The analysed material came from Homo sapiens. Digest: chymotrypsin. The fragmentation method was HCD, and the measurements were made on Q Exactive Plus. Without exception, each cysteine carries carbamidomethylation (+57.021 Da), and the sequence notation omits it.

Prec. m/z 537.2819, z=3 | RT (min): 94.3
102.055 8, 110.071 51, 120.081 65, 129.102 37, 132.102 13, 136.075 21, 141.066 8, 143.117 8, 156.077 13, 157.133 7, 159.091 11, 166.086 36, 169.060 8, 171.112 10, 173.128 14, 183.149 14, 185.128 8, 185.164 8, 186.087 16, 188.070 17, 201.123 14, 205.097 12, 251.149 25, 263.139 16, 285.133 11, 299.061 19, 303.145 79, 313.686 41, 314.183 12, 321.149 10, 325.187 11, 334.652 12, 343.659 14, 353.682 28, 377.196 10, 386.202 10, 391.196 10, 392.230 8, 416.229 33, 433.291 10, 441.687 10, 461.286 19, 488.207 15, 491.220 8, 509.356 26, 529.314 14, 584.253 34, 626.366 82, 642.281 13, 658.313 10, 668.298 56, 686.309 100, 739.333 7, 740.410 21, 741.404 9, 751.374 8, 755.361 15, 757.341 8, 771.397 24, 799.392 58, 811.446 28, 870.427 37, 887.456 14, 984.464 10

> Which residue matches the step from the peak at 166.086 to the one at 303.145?
For a gap of 137.059, the match is histidine (H), with residue mass 137.059.

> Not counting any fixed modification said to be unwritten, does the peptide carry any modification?
The answer is no.

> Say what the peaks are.
686.309,b(6)
626.366,y(5)
303.145,y(2)
120.081,imm. F
799.392,b(7)
668.298,b(6)-H2O
110.071,imm. H
313.686,y(5)(2+)
870.427,b(8)
166.086,y(1)
416.229,y(3)
811.446,y(7)
251.149,internal LH
771.397,a(7)
740.410,y(6)
461.286,internal PILH
186.087,internal AN
488.207,b(4)
343.659,b(6)(2+)
529.314,y(4)
334.652,b(6)-H2O(2+)
285.133,y(2)-H2O
325.187,internal NPI
658.313,a(6)
391.196,b(7)-H2O(2+)
984.464,b(9)
185.128,internal IA
157.133,internal IA-CO

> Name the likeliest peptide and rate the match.
DDRTPTIANPILHF [0.99]

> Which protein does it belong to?
General transcription and DNA repair factor IIH helicase subunit XPD (ERCC2, P18074), residues 422 to 435.